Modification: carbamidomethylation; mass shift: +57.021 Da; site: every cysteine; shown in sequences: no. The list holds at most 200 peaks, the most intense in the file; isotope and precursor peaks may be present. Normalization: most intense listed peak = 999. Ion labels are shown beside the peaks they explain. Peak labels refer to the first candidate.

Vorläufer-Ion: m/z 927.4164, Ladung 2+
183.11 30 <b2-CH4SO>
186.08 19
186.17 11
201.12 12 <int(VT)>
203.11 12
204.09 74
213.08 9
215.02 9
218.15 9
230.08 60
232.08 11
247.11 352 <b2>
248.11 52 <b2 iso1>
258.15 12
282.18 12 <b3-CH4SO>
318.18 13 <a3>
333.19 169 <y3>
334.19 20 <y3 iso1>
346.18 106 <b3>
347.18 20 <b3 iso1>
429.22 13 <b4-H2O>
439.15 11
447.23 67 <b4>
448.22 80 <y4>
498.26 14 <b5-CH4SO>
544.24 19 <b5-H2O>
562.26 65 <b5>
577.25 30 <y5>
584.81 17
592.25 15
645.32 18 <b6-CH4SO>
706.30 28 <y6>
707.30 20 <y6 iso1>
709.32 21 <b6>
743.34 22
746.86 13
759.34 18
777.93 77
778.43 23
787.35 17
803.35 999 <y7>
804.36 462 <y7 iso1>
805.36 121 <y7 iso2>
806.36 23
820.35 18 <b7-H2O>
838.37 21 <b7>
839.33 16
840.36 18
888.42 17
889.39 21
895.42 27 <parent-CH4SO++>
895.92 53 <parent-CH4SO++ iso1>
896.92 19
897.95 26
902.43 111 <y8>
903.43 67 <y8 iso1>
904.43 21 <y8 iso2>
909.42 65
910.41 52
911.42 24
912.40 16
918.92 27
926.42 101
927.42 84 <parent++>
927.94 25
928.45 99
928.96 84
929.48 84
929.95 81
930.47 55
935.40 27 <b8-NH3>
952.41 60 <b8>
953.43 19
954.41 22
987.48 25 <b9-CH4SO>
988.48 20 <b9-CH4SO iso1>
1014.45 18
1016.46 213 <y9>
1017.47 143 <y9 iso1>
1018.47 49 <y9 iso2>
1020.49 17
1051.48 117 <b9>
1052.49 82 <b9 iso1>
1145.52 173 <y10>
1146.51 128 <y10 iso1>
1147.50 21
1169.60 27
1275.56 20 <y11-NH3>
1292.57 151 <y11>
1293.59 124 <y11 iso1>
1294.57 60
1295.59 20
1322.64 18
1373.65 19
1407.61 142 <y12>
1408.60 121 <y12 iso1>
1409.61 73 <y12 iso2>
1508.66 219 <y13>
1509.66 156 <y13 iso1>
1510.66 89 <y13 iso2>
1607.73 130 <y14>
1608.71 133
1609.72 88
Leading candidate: VM(ox)VTDFENVPEEDGTR, 99%
Mods: oxidation on M2
Formula: C77H120N20O31S
Calculated monoisotopic mass: 1852.8149 Da
Precursor error: +1.8 ppm
Intensity explained: 75%
Cleavages seen: 12 of 15
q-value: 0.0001
Source protein: Proprotein convertase subtilisin/kexin type 9 (PCSK9, Q8NBP7)
Species: Homo sapiens
Observed mass: 1852.818 Da
Order taken from the database: V1-M2, G14-R16

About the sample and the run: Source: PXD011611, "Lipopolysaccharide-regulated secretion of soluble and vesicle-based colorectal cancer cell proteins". Organism of origin: Homo sapiens. Six colorectal cancer cell lines were exposed to lipopolysaccharide or left untreated to mimic perioperative bacterial product exposure. Their secretomes were split into soluble and extracellular vesicle fractions and profiled by label-free proteomics. Recorded for this sample: health: colorectal cancer. The peptides come from proteins digested with trypsin. Fragmentation by HCD; spectra measured on Q Exactive.